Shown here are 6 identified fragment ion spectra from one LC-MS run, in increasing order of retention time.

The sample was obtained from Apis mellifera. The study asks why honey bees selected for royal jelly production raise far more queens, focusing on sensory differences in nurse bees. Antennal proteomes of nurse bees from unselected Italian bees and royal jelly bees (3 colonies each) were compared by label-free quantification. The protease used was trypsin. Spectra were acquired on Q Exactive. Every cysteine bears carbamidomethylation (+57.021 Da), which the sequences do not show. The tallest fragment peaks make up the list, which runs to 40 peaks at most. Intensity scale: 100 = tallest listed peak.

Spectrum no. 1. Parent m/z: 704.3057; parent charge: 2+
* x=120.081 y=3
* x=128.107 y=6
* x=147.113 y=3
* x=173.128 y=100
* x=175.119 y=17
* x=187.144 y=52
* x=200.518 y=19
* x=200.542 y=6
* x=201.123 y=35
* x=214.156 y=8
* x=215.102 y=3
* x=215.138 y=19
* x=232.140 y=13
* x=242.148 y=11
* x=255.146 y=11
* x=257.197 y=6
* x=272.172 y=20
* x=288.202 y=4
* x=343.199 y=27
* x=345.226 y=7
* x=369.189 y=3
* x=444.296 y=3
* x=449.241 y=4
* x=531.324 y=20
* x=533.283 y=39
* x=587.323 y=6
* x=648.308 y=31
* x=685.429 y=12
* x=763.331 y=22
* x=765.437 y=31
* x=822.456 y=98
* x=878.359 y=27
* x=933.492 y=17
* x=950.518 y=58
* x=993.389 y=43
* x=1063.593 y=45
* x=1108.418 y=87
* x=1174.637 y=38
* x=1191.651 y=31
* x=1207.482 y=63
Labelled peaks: [(175.119, "y1"), (272.172, "y2"), (533.283, "y4"), (648.308, "y5"), (763.331, "y6"), (878.359, "y7"), (993.389, "y8"), (1108.418, "y9"), (1207.482, "y10"), (201.123, "b2"), (255.146, "y2-NH3"), (369.189, "y3-NH3"), (173.128, "a2"), (215.102, "VD internal"), (120.081, "Imm-F")]
Peptide candidates: {"SIVDDDDDFNPR": "firm, 99%"}
Error: +1.3 ppm
Share of listed intensity explained: 48%
Bonds covered: 9 of 11
Organism: Apis mellifera
Measured neutral mass: 1406.597 Da
Order not fixed by the main ion series: S1-I2, F9-N10
Likely interfering peptide: TIQLQGPHSVIGR, 2+, precursor 703.40. Ions: b2 215.138, y2 232.140, b3 343.199, y3 345.226, y5 531.324, y7 765.437, y8 822.456, y9 950.518, y10 1063.593, y11 1191.651

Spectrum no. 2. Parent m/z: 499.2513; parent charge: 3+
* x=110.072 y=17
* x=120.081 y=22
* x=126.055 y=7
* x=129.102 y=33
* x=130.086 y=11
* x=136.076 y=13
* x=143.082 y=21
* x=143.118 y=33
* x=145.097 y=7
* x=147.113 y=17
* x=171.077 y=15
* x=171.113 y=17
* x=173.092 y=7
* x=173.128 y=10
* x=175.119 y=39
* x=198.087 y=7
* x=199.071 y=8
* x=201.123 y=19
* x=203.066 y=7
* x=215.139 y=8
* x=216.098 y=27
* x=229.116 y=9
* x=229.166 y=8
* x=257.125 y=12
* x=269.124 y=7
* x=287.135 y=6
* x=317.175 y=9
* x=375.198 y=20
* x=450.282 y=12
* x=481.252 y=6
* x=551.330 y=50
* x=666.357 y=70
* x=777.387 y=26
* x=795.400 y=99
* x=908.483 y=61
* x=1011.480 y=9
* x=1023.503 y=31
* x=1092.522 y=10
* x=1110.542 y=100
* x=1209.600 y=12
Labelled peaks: [(175.119, "y1"), (450.282, "y3"), (551.330, "y4"), (666.357, "y5"), (795.400, "y6"), (908.483, "y7"), (1023.503, "y8"), (1110.542, "y9"), (1209.600, "y10"), (216.098, "b2"), (287.135, "b3"), (777.387, "y6-H2O"), (1092.522, "y9-H2O"), (198.087, "b2-H2O"), (199.071, "b2-NH3"), (269.124, "b3-H2O"), (143.118, "AV-CO internal"), (145.097, "TA-CO internal"), (171.113, "AV internal"), (173.092, "TA internal"), (201.123, "DI-CO internal"), (203.066, "SD internal"), (229.116, "DI internal"), (120.081, "Imm-F")]
Peptide candidates: {"NTAVSDIEDTFKR": "firm, 99%"}
Error: +0.4 ppm
Share of listed intensity explained: 76%
Bonds covered: 10 of 12
Organism: Apis mellifera
Measured neutral mass: 1494.732 Da
Order not fixed by the main ion series: N1-T2, F11-K12

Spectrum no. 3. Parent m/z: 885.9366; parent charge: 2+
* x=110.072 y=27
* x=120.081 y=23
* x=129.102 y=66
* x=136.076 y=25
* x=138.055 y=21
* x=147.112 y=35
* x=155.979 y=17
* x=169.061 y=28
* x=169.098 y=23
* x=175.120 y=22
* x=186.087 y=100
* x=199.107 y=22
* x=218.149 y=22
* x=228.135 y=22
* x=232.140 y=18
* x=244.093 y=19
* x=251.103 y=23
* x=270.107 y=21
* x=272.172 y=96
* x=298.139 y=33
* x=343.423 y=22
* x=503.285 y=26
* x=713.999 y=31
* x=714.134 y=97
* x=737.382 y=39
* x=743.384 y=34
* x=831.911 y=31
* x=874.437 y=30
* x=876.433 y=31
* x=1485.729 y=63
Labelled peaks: [(147.112, "y1"), (218.149, "y2"), (737.382, "y6"), (874.437, "y7"), (186.087, "b2"), (129.102, "y1-H2O"), (169.061, "b2-NH3"), (270.107, "b3-NH3"), (298.139, "PAE internal"), (110.072, "Imm-H"), (136.076, "Imm-Y")]
Peptide candidates: {"GQTPAEAELHYLENAK": "good, 90%"}
Error: +0.1 ppm
Share of listed intensity explained: 40%
Bonds covered: 5 of 15
Organism: Apis mellifera
Measured neutral mass: 1769.859 Da
Order not fixed by the main ion series: G1-Q2, T3-L9, Y11-N14

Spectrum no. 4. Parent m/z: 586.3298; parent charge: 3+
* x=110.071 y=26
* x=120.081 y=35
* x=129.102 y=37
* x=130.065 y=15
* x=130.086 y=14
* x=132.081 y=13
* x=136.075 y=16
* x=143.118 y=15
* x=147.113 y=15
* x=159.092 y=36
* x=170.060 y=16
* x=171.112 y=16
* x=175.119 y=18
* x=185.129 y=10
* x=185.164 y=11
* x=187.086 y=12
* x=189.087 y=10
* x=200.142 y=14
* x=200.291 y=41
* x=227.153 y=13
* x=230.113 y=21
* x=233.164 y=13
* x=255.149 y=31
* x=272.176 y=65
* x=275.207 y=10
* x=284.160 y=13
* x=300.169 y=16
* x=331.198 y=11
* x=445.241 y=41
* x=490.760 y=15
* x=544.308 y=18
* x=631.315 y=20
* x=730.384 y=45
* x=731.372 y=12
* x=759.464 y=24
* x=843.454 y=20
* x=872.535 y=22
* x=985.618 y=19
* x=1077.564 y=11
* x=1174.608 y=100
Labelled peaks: [(147.113, "y1"), (445.241, "y4"), (544.308, "y5"), (843.454, "y8"), (490.760, "y9 2+"), (1077.564, "y10"), (1174.608, "y11"), (300.169, "b2"), (129.102, "y1-H2O"), (130.086, "y1-NH3"), (272.176, "a2"), (143.118, "AV-CO internal"), (171.112, "AV internal"), (185.129, "IA internal"), (631.315, "PPHIAD internal"), (110.071, "Imm-H"), (159.092, "Imm-W")]
Peptide candidates: {"WIAVLPPHIADVPNSK": "firm, 99%"}
Error: +0.2 ppm
Share of listed intensity explained: 52%
Bonds covered: 8 of 15
Organism: Apis mellifera
Measured neutral mass: 1755.968 Da
Order not fixed by the main ion series: W1-I2, A3-L5, I9-D11, P13-S15

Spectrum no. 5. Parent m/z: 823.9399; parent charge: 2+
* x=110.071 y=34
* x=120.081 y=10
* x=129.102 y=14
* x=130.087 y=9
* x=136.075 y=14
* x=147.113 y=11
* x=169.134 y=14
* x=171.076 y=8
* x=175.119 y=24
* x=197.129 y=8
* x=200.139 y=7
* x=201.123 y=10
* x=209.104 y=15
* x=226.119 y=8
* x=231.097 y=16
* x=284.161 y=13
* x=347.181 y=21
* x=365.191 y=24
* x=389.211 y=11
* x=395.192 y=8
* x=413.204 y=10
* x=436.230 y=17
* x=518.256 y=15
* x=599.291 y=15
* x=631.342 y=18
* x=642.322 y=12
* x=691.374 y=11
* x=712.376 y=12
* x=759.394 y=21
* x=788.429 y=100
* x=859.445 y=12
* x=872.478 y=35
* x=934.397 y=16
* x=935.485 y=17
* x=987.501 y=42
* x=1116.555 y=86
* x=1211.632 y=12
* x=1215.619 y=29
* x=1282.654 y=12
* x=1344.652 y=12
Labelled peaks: [(147.113, "y1"), (691.374, "y6"), (788.429, "y7"), (935.485, "y8"), (1211.632, "y10"), (365.191, "b3"), (436.230, "b4"), (599.291, "b5"), (712.376, "b6"), (859.445, "b7"), (129.102, "y1-H2O"), (130.087, "y1-NH3"), (347.181, "b3-H2O"), (200.139, "a2"), (209.104, "HA internal"), (642.322, "PPYGNI internal"), (110.071, "Imm-H"), (120.081, "Imm-F"), (136.075, "Imm-Y")]
Peptide candidates: {"NLHAYLFPPYGNIK": "firm, 99%"}
Error: +2.2 ppm
Share of listed intensity explained: 47%
Bonds covered: 7 of 13
Organism: Apis mellifera
Measured neutral mass: 1645.865 Da
Order not fixed by the main ion series: N1-H3, P9-I13
Likely interfering peptide: LSTEVEDLQIEVDR, 2+, precursor 823.42. Ions: y1 175.119, b2 201.123, y3 389.211, y4 518.256, y5 631.342, y6 759.394, y7 872.478, y8 987.501, y9 1116.555, y10 1215.619, y11 1344.652

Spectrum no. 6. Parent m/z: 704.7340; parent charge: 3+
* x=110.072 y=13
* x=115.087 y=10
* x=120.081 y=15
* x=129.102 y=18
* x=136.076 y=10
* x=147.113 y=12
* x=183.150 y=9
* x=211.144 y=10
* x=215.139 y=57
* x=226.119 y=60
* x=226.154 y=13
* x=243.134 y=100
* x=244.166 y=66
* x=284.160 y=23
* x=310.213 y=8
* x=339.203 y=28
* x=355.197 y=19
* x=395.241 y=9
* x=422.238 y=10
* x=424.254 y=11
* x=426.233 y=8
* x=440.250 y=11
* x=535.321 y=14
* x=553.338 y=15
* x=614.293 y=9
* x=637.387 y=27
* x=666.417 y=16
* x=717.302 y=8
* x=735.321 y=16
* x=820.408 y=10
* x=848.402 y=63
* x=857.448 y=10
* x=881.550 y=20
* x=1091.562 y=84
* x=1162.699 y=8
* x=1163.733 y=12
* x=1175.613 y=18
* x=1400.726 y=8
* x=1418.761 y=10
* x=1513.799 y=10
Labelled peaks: [(147.113, "y1"), (244.166, "y2"), (857.448, "y7"), (1091.562, "y9"), (243.134, "b2"), (129.102, "y1-H2O"), (226.154, "y2-H2O"), (215.139, "a2"), (183.150, "IP-CO internal"), (211.144, "IP internal"), (226.119, "PQ internal"), (339.203, "IPQ internal"), (440.250, "PQIT internal"), (553.338, "PQITL internal"), (666.417, "PQITLI internal"), (735.321, "PHHESF internal"), (110.072, "Imm-H"), (120.081, "Imm-F")]
Peptide candidates: {"IEIPQITLIPHHESFIPK": "good, 90%"}
Error: +1.1 ppm
Share of listed intensity explained: 63%
Bonds covered: 5 of 17
Organism: Apis mellifera
Measured neutral mass: 2111.180 Da
Order not fixed by the main ion series: I1-E2, I3-I9, P10-H11, H12-I16